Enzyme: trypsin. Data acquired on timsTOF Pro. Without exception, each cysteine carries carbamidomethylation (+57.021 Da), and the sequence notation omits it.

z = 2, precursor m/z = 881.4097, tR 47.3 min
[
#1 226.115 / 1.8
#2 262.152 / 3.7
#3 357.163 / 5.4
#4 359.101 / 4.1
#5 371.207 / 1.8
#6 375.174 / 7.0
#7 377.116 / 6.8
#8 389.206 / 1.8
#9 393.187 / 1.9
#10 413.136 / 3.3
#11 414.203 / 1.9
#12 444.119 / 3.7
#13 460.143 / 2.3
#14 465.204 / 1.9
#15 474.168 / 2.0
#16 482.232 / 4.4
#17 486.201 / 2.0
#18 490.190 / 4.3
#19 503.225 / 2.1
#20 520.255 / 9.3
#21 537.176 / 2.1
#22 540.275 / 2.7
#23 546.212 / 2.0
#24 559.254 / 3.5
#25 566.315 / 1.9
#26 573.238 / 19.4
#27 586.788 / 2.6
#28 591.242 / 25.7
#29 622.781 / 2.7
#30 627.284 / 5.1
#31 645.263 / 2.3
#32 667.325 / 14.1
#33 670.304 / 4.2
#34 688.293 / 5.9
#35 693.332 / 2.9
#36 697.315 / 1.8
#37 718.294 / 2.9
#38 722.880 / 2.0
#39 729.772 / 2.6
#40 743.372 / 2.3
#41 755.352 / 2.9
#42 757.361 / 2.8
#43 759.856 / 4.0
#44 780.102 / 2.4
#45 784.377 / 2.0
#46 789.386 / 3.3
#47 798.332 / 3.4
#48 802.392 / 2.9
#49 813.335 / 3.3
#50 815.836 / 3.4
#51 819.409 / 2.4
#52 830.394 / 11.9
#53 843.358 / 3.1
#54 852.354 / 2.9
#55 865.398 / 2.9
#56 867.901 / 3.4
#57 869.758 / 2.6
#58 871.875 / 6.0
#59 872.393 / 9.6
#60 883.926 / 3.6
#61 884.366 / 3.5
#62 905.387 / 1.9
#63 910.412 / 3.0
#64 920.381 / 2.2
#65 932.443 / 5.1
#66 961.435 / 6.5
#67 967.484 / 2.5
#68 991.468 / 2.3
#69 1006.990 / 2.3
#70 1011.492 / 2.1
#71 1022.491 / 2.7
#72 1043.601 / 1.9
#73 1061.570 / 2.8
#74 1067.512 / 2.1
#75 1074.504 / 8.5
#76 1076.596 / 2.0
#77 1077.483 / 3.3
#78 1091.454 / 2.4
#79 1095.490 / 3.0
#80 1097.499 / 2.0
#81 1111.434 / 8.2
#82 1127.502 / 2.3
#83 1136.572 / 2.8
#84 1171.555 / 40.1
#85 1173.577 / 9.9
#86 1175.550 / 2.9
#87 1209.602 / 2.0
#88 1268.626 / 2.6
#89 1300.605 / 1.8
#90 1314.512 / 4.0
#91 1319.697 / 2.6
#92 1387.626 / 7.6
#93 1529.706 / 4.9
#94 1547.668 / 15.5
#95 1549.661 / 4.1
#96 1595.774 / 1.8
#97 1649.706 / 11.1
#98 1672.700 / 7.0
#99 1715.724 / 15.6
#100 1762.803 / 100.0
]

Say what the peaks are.
b3-H2O at 357.16, b3 at 375.17, int CSEP at 474.17, y4-NH3 at 503.23, y4 at 520.26, b5-H2O at 573.24, b5 at 591.24, y5 at 667.33, b6 at 688.29, y6 at 830.39, parent-H2O 2+ at 872.39, y7 at 961.44, y8 at 1074.50, b9-H2O at 1077.48, b9 at 1095.49, y9 at 1171.56, y10 at 1300.61, y11 at 1387.63, y12 at 1547.67

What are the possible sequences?
LTCSEPLMYFMQNK [almost certain, 99%]